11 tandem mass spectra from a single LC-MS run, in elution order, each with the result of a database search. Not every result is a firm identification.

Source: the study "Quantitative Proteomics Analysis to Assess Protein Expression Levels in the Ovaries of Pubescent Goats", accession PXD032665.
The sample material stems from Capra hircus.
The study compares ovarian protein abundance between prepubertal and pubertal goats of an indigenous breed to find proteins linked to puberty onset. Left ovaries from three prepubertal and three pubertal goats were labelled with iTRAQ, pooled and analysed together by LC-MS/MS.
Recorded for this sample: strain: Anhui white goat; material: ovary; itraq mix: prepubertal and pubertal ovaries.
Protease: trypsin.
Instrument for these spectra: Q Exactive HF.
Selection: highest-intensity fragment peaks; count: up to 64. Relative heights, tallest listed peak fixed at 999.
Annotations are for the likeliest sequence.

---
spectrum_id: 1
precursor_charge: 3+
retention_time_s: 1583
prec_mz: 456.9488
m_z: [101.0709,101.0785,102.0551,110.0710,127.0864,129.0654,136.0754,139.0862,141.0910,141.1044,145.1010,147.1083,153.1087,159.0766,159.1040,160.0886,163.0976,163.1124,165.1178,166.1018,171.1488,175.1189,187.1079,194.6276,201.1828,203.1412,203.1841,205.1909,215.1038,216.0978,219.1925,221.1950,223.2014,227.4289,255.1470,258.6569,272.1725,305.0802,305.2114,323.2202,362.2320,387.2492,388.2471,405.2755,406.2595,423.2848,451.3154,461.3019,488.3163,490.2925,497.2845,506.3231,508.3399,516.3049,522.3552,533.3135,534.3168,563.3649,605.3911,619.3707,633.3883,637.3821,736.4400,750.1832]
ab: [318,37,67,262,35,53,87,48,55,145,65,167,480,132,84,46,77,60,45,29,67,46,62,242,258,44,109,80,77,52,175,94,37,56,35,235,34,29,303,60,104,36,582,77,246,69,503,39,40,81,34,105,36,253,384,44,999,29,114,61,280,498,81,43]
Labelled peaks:
- 451.32: y1
- 522.36: y2
- 637.38: y3
- 736.44: y4
- 406.26: b1
- 534.32: b2
- 633.39: b3
- 619.37: y3-H2O
- 516.30: b2-H2O
- 506.32: a2
- 605.39: a3
- 101.07: imm Q
- 305.21: tag ion
Suggested sequence: [iTRAQ8plex]-TQVVDAK[iTRAQ8plex] [very high, 99%]
Molecular formula: C46[13C]14H105N15[15N]2O18
Precursor mass error: +0.9 ppm
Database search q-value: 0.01
Order not shown by the fragments: none

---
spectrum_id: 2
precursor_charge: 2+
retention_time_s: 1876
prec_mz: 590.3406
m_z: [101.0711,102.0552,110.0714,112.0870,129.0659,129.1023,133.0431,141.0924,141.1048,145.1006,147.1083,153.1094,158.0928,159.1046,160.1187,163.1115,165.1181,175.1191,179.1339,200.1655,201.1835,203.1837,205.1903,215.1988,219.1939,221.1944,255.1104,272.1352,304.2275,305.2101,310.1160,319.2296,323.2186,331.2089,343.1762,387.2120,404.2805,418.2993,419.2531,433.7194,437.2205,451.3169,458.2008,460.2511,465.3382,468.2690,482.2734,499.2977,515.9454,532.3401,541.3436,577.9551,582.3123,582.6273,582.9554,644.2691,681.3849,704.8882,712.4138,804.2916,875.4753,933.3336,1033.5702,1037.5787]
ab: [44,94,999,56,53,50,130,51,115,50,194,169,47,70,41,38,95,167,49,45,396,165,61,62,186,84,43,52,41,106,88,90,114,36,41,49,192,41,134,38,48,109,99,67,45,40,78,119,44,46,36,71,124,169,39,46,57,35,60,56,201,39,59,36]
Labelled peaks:
- 175.12: y1
- 499.30: y4
- 712.41: y6
- 468.27: b1
- 582.31: b2
- 681.38: b3
- 158.09: y1-NH3
- 272.14: y2-NH3
- 482.27: y4-NH3
- 112.09: imm R-NH3
- 305.21: tag ion
Suggested sequence: [iTRAQ8plex]-YNVPLNR [moderate, 80%]

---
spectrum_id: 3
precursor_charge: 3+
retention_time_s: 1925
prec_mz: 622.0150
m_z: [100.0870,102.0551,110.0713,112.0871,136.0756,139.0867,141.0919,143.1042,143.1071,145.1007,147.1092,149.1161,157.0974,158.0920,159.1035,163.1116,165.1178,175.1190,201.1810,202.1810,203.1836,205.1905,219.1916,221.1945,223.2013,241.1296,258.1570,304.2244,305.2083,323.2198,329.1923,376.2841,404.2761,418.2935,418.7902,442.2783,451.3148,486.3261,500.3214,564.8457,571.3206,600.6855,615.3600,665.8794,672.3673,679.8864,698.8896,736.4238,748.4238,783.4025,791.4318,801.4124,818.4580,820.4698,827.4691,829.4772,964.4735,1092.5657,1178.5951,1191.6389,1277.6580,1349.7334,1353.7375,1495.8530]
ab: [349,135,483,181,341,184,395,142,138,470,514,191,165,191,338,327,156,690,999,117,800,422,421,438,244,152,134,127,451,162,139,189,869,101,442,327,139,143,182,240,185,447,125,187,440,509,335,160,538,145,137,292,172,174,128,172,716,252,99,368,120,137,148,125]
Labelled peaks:
- 175.12: y1
- 404.28: b1
- 418.79: b2²⁺
- 500.32: b3²⁺
- 564.85: b4²⁺
- 615.36: b5²⁺
- 679.89: b6²⁺
- 736.42: b7²⁺
- 158.09: y1-NH3
- 329.19: y3-CH4SO
- 376.28: a1
- 600.69: parent-CH4SO³⁺
- 102.06: imm E
- 112.09: imm R-NH3
- 136.08: imm Y
- 305.21: tag ion
Suggested sequence: [iTRAQ8plex]-VK[iTRAQ8plex]YETELAM[Oxidation]R [very high, 99%]
Molecular formula: C68[13C]14H138N20[15N]2O24S
Precursor mass error: -8.2 ppm
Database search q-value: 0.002
Order not shown by the fragments: A8-M9

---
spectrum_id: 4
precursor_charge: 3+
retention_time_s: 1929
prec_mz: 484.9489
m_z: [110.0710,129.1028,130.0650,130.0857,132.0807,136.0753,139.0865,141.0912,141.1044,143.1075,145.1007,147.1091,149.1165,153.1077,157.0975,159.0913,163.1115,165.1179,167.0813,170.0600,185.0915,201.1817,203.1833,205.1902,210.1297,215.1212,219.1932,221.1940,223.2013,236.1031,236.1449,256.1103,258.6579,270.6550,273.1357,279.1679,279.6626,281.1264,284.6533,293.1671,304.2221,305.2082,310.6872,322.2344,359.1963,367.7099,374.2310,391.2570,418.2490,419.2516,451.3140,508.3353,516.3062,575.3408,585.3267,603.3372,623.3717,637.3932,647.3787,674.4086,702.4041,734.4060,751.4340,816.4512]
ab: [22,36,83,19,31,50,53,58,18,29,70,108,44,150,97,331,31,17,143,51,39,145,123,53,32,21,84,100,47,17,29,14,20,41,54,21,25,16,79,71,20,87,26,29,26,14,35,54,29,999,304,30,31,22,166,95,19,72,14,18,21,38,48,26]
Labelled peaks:
- 451.31: y1
- 637.39: y2
- 751.43: y3
- 419.25: b1
- 516.31: b2
- 603.34: b3
- 702.40: b4
- 816.45: b5
- 310.69: y2-NH3²⁺
- 734.41: y3-NH3
- 367.71: y3-NH3²⁺
- 585.33: b3-H2O
- 391.26: a1
- 575.34: a3
- 674.41: a4
- 157.10: int(PS-CO)
- 167.08: int(PS-H2O)
- 185.09: int(PS)
- 159.09: imm W
- 305.21: tag ion
Suggested sequence: [iTRAQ8plex]-NPSVNWK[iTRAQ8plex] [very high, 99%]
Molecular formula: C52[13C]14H105N17[15N]2O17
Precursor mass error: -6.7 ppm
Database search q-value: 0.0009
Order not shown by the fragments: none

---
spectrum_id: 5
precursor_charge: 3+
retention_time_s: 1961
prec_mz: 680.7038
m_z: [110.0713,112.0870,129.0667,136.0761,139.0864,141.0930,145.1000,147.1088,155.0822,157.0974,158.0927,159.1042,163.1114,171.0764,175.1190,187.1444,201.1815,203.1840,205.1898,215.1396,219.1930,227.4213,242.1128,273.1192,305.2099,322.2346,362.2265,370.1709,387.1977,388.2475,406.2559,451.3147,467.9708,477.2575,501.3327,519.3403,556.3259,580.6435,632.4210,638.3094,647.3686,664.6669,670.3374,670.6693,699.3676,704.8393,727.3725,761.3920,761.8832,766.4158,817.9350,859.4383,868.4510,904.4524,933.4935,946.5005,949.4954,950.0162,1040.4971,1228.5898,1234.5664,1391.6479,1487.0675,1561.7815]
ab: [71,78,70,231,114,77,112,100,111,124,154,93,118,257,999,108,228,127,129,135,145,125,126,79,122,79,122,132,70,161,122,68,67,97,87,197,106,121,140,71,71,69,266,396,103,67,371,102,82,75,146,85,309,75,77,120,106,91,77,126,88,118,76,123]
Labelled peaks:
- 175.12: y1
- 387.20: y3
- 727.37: y7
- 704.84: y13²⁺
- 761.39: y14²⁺
- 817.94: y15²⁺
- 406.26: b1
- 519.34: b2
- 632.42: b3
- 933.49: b15²⁺
- 158.09: y1-NH3
- 273.12: y2-NH3
- 370.17: y3-NH3
- 1040.50: y10-NH3
- 1228.59: y12-NH3
- 1391.65: y13-NH3
- 501.33: b2-H2O
- 242.11: int(PSG)
- 112.09: imm R-NH3
- 136.08: imm Y
- 305.21: tag ion
Suggested sequence: [iTRAQ8plex]-TIIYSTSSRPSGVPDR [high, 90%]
Molecular formula: C81[13C]7H146N25[15N]O29
Precursor mass error: -2.9 ppm
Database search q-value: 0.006
Order not shown by the fragments: Y4-R9, P10-V13, P14-D15

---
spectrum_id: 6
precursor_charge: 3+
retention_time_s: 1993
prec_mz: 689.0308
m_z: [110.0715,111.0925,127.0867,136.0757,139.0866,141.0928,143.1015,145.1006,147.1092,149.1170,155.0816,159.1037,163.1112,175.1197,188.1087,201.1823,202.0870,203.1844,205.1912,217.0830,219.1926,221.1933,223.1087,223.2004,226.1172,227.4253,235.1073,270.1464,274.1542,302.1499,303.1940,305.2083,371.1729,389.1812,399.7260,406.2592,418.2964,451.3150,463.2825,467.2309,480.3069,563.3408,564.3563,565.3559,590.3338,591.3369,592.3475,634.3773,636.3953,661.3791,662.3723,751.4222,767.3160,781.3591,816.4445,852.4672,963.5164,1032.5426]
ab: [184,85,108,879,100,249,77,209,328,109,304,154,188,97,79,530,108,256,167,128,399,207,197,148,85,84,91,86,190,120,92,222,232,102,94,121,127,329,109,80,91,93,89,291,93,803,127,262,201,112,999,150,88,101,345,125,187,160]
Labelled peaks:
- 451.32: y1
- 565.36: y2
- 636.40: y3
- 751.42: y4
- 852.47: y5
- 406.26: b1
- 463.28: b2
- 591.34: b3
- 662.37: b4
- 816.44: b6
- 963.52: b7
- 1032.54: b8-H2O
- 563.34: a3
- 634.38: a4
- 127.09: int(PG-CO)
- 155.08: int(PG)
- 226.12: int(APG)
- 235.11: int(FS)
- 302.15: int(PGF)
- 389.18: int(PGFS)
- 136.08: imm Y
- 305.21: tag ion
Suggested sequence: [iTRAQ8plex]-TGQAPGFSYTDANK[iTRAQ8plex] [very high, 99%]
Molecular formula: C77[13C]14H141N23[15N]2O29
Precursor mass error: -1.5 ppm
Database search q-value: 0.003
Order not shown by the fragments: P5-G6, S8-Y9

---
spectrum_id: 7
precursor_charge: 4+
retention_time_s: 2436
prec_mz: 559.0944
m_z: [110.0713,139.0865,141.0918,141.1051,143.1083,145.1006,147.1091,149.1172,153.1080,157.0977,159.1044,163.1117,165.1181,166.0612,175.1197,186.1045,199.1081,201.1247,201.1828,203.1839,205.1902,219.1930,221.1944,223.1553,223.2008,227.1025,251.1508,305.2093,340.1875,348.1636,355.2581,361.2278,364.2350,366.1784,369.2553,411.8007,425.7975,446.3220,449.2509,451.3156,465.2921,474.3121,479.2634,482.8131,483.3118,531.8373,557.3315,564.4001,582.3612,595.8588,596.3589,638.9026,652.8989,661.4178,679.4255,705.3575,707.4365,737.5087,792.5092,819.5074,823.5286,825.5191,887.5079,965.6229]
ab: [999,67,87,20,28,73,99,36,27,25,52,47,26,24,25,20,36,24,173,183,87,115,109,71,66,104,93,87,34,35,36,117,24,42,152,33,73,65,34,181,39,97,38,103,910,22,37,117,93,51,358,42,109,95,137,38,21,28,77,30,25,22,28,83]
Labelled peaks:
- 451.32: y1
- 564.40: y2
- 679.43: y3
- 792.51: y4
- 465.29: y5²⁺
- 737.51: b1
- 369.26: b1²⁺
- 425.80: b2²⁺
- 965.62: b3
- 483.31: b3²⁺
- 531.84: b4²⁺
- 596.36: b5²⁺
- 652.90: b6²⁺
- 557.33: b9³⁺
- 661.42: y3-H2O
- 474.31: b3-H2O²⁺
- 199.11: int(PE-CO)
- 223.16: int(LH-CO)
- 227.10: int(PE)
- 251.15: int(LH)
- 340.19: int(PEL)
- 364.24: int(LHL)
- 705.36: int(PELHLD)
- 110.07: imm H
- 305.21: tag ion
Suggested sequence: [iTRAQ8plex]-K[iTRAQ8plex]LDPELHLDIK[iTRAQ8plex] [very high, 99%]
Molecular formula: C81[13C]21H173N24[15N]3O27
Precursor mass error: -5.6 ppm
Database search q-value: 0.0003
Order not shown by the fragments: none

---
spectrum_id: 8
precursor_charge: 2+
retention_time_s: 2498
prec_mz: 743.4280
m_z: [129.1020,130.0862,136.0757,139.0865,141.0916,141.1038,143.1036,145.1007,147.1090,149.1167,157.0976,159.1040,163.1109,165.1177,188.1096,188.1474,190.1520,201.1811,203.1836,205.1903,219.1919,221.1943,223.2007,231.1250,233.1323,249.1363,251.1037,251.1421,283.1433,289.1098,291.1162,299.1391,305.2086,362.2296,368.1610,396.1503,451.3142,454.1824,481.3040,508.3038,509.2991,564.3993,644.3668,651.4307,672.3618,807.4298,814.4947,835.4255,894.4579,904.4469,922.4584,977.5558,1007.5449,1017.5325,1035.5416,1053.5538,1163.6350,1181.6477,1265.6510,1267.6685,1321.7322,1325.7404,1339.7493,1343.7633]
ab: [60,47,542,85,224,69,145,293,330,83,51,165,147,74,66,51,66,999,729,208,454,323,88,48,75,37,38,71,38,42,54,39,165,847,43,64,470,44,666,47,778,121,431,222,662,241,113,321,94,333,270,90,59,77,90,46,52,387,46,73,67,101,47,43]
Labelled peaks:
- 451.31: y1
- 564.40: y2
- 651.43: y3
- 814.49: y4
- 977.56: y5
- 362.23: b1
- 509.30: b2
- 672.36: b3
- 835.43: b4
- 922.46: b5
- 1035.54: b6
- 904.45: b5-H2O
- 1017.53: b6-H2O
- 481.30: a2
- 644.37: a3
- 807.43: a4
- 894.46: a5
- 1007.54: a6
- 251.10: int(YS)
- 136.08: imm Y
- 305.21: tag ion
Suggested sequence: [iTRAQ8plex]-GFYYSLK[iTRAQ8plex] [very high, 99%]
Molecular formula: C58[13C]14H108N14[15N]2O17
Precursor mass error: -5.0 ppm
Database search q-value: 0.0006
Order not shown by the fragments: none

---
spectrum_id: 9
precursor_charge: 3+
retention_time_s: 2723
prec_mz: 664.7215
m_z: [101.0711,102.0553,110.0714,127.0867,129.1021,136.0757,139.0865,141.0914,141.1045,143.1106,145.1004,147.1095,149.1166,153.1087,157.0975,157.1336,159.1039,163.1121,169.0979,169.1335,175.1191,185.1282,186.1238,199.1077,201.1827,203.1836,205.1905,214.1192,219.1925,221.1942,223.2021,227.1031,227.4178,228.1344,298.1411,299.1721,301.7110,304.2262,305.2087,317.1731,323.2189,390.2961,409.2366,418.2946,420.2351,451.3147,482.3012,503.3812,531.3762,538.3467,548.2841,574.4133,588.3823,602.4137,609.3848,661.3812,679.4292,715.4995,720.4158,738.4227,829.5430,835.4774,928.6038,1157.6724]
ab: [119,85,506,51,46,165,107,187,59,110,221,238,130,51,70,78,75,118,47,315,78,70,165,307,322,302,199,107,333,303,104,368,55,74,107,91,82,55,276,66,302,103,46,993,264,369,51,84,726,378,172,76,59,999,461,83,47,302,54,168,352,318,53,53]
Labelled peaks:
- 451.31: y1
- 538.35: y2
- 609.38: y3
- 738.42: y4
- 835.48: y5
- 418.29: b1
- 531.38: b2
- 602.41: b3
- 715.50: b4
- 829.54: b5
- 928.60: b6
- 1157.67: b8
- 720.42: y4-H2O
- 409.24: y5-H2O²⁺
- 390.30: a1
- 503.38: a2
- 574.41: a3
- 157.13: int(IA-CO)
- 185.13: int(IA)
- 186.12: int(NV-CO)
- 199.11: int(PE-CO)
- 214.12: int(NV)
- 227.10: int(PE)
- 228.13: int(IN)
- 299.17: int(AIN)
- 102.06: imm E
- 305.21: tag ion
Suggested sequence: [iTRAQ8plex]-LIAINVNDPEASK[iTRAQ8plex] [very high, 99%]
Molecular formula: C74[13C]14H150N22[15N]2O27
Precursor mass error: -4.3 ppm
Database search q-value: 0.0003
Order not shown by the fragments: N7-D8

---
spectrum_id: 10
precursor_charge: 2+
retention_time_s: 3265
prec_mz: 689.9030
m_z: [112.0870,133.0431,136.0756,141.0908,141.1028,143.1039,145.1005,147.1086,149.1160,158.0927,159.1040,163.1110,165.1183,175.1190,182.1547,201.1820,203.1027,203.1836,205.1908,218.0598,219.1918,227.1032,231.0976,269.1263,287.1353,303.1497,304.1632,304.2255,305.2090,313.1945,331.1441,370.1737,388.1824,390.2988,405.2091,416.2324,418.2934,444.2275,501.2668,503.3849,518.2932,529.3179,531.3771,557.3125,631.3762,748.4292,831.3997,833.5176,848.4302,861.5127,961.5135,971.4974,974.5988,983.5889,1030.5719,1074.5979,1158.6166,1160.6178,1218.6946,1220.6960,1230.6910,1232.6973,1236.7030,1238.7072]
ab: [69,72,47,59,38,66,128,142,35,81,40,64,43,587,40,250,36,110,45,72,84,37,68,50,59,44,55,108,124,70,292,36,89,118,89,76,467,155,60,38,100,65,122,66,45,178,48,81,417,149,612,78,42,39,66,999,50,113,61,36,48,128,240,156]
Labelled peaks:
- 175.12: y1
- 304.16: y2
- 405.21: y3
- 518.29: y4
- 631.38: y5
- 848.43: y7
- 961.51: y8
- 418.29: b1
- 531.38: b2
- 748.43: b4
- 861.51: b5
- 974.60: b6
- 158.09: y1-NH3
- 287.14: y2-NH3
- 388.18: y3-NH3
- 501.27: y4-NH3
- 831.40: y7-NH3
- 390.30: a1
- 503.38: a2
- 833.52: a5
- 203.10: int(TE-CO)
- 218.06: int(C[Carbamidomethyl]G)
- 231.10: int(TE)
- 331.14: int(LC[Carbamidomethyl]G)
- 444.23: int(LC[Carbamidomethyl]GL)
- 112.09: imm R-NH3
- 133.04: imm C(cam)
Suggested sequence: [iTRAQ8plex]-LLC[Carbamidomethyl]GLLTER [very high, 99%]
Molecular formula: C53[13C]7H107N16[15N]O17S
Precursor mass error: -3.1 ppm
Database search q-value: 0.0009
Order not shown by the fragments: C3-G4

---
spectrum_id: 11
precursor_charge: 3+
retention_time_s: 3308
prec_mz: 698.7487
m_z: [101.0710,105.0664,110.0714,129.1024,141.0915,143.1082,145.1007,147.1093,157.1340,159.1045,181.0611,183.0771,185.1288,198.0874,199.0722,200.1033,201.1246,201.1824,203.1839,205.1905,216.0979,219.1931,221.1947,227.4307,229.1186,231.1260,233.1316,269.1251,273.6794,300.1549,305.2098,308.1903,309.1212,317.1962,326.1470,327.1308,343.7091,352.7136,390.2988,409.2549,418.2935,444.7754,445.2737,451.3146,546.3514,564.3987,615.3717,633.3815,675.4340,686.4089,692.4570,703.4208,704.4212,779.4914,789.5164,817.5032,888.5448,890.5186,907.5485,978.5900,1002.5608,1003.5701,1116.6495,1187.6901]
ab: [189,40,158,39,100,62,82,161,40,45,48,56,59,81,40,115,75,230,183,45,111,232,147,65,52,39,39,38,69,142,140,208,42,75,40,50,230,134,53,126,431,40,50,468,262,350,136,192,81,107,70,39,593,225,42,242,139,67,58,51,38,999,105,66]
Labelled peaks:
- 451.31: y1
- 564.40: y2
- 692.46: y3
- 779.49: y4
- 907.55: y5
- 978.59: y6
- 418.29: b1
- 546.35: b2
- 633.38: b3
- 704.42: b4
- 817.50: b5
- 888.54: b6
- 1003.57: b7
- 1116.65: b8
- 1187.69: b9
- 675.43: y3-NH3
- 890.52: y5-NH3
- 445.27: y5-H2O²⁺
- 615.37: b3-H2O
- 686.41: b4-H2O
- 390.30: a1
- 157.13: int(AL-CO)
- 185.13: int(AL)
- 198.09: int(QS-H2O)
- 200.10: int(AQ)
- 216.10: int(QS)
- 229.12: int(DI)
- 300.15: int(LAD)
- 101.07: imm Q
- 305.21: tag ion
Suggested sequence: [iTRAQ8plex]-IQSALADIAQSQLK[iTRAQ8plex] [very high, 99%]
Molecular formula: C78[13C]14H160N24[15N]2O28
Precursor mass error: -3.0 ppm
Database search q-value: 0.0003
Order not shown by the fragments: none